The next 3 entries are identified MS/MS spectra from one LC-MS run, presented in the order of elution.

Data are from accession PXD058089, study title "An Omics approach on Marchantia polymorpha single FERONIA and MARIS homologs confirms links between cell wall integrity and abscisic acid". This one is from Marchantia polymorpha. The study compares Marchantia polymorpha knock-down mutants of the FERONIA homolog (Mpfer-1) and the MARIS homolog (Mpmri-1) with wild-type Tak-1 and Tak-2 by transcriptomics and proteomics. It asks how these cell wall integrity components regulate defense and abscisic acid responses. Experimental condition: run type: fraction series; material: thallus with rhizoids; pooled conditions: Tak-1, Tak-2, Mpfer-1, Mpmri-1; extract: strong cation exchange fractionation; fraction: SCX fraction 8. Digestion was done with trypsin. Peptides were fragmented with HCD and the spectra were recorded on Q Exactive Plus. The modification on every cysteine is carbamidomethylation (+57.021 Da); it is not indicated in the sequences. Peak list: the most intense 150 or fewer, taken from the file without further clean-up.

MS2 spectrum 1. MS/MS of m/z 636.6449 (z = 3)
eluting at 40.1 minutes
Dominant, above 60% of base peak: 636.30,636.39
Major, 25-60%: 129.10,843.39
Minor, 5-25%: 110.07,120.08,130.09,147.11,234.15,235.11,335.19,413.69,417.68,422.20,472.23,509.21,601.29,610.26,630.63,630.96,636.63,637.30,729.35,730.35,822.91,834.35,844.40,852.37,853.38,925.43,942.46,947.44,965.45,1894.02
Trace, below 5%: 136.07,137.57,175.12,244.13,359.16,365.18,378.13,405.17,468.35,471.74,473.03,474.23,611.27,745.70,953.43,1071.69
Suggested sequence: FDDKTGTSIVNGAHETSK at M+1, probability 0.99
Modified residues: none | Protein match: W2 domain-containing protein (AXG93_685s1060, A0A176WF14) | Location: 207-224
Labelled peaks:
110.07: immonium H
120.08: immonium F
129.10: y1-H2O
130.09: y1-NH3
147.11: y1
234.15: y2
235.11: a2
244.13: internal DK
335.19: y3
359.16: internal DDK
365.18: y7^2
378.13: b3
413.69: y8-NH3^2
417.68: b8-H2O^2
422.20: y8^2
471.74: y9^2
474.23: b9-H2O^2
601.29: y5
630.63: p-NH3^3
630.96: p-NH3^3+i
729.35: y7
822.91: y16^2
834.35: b8-H2O
843.39: y8
852.37: b8
853.38: b8+i
925.43: y9-NH3
942.46: y9
947.44: b9-H2O
965.45: b9

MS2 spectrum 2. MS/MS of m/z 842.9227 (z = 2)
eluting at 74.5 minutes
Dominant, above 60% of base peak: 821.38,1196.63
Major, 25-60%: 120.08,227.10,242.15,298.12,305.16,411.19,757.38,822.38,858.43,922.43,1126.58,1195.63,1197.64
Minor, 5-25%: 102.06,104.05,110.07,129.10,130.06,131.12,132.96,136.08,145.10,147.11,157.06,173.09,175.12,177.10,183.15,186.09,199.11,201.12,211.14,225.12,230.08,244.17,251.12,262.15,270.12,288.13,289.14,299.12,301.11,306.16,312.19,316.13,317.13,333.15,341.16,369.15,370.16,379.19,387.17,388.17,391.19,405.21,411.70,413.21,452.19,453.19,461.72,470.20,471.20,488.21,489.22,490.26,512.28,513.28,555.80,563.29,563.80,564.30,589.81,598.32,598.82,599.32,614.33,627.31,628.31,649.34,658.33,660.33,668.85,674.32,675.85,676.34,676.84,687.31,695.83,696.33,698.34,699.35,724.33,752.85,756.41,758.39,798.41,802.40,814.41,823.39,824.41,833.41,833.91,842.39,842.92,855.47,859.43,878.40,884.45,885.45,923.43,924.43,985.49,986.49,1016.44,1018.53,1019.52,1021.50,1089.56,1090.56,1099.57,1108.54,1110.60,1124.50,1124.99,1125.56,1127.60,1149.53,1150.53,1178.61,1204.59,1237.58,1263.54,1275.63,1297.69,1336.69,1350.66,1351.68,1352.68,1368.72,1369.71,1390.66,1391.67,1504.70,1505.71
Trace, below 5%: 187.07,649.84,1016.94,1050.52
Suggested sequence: EWATPLTSVADVHEK at M+2, probability 0.99
Modified residues: none | Protein match: methylenetetrahydrofolate reductase (NADH) (AXG93_544s1010, A0A176VGK9) | Location: 383-397
Labelled peaks:
102.06: a1
110.07: immonium H
129.10: y1-H2O
147.11: y1
288.13: a2
289.14: a2+i
298.12: b2-H2O
299.12: b2-H2O+i
316.13: b2
317.13: b2+i
369.15: b3-H2O
370.16: b3-H2O+i
387.17: b3
388.17: b3+i
413.21: y3
470.20: b4-H2O
471.20: b4-H2O+i
488.21: b4
512.28: y4
513.28: y4+i
589.81: y11-NH3^2
598.32: y11^2
598.82: y11^2+i
599.32: y11^2+2i
627.31: y5
628.31: y5+i
675.85: y13-NH3^2
698.34: b6
699.35: b6+i
833.41: p-NH3^2
833.91: p-NH3^2+i
884.45: y8
885.45: y8+i
985.49: b9
986.49: b9+i
1178.61: y11-NH3
1195.63: y11
1196.63: y11+i
1197.64: y11+2i

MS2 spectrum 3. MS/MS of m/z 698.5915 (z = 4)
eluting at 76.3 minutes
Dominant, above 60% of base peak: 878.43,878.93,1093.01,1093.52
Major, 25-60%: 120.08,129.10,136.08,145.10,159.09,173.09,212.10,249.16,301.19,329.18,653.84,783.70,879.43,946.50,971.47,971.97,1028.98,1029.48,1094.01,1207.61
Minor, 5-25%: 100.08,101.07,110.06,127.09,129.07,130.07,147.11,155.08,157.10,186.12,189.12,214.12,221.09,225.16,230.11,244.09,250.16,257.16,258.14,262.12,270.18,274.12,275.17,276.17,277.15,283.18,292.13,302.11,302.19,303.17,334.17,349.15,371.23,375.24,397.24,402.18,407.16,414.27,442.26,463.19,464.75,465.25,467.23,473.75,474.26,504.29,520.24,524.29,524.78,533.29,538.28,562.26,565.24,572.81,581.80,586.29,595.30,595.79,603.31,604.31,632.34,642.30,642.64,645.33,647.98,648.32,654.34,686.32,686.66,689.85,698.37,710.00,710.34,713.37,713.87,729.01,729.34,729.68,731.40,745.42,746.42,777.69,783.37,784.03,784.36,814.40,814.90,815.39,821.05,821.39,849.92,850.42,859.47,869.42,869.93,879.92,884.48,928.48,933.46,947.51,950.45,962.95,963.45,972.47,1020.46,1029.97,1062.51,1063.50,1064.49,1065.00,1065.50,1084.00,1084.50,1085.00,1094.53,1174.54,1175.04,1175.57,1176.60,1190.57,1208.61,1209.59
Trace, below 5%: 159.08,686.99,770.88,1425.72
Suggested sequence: ATGVLYGADWGASDHILESDKEAQQK at M+2, probability 0.99
Modified residues: none | Protein match: UspA domain-containing protein (AXG93_2584s1430, A0A176VGL5) | Location: 48-73
Labelled peaks:
101.07: immonium Q
129.07: internal GA
129.10: y1-H2O
136.08: immonium Y
145.10: a2
147.11: y1
155.08: b2-H2O
157.10: internal GV
159.08: internal TG
159.09: immonium W
173.09: b2
212.10: b3-H2O
221.09: internal YG
230.11: b3
244.09: internal GAD
249.16: internal LY-CO
250.16: internal LY-CO+i
257.16: y2-H2O
258.14: y2-NH3
270.18: internal GVL
274.12: internal DW-CO
275.17: y2
277.15: internal LY
292.13: internal YGA
301.19: a4
302.11: internal DW
302.19: a4+i
329.18: b4
334.17: internal LYG
371.23: internal TGVL
402.18: internal WGAS
407.16: internal YGAD
442.26: b5
467.23: y8^2
474.26: y4
603.31: y5
604.31: y5+i
647.98: y17^3
648.32: y17^3+i
686.32: y18^3
686.66: y18^3+i
686.99: y18^3+2i
710.00: y19^3
710.34: y19^3+i
713.37: y12^2
713.87: y12^2+i
729.01: y20^3
729.34: y20^3+i
729.68: y20^3+2i
731.40: y6
770.88: y13^2
783.37: y21^3
783.70: y21^3+i
784.03: y21^3+2i
784.36: y21^3+3i
814.40: y14^2
814.90: y14^2+i
815.39: y14^2+2i
821.05: y22^3
849.92: y15^2
850.42: y15^2+i
869.42: y16-H2O^2
869.93: y16-H2O^2+i
878.43: y16^2
878.93: y16^2+i
879.43: y16^2+2i
879.92: y16^2+3i
933.46: y8
962.95: y17-NH3^2
963.45: y17-NH3^2+i
971.47: y17^2
971.97: y17^2+i
972.47: y17^2+2i
1020.46: y18-NH3^2
1028.98: y18^2
1029.48: y18^2+i
1029.97: y18^2+2i
1062.51: y9
1064.49: y19^2
1065.00: y19^2+i
1065.50: y19^2+2i
1084.00: y20-H2O^2
1084.50: y20-H2O^2+i
1085.00: y20-H2O^2+2i
1093.01: y20^2
1093.52: y20^2+i
1094.01: y20^2+2i
1174.54: y21^2
1175.04: y21^2+i
1425.72: y12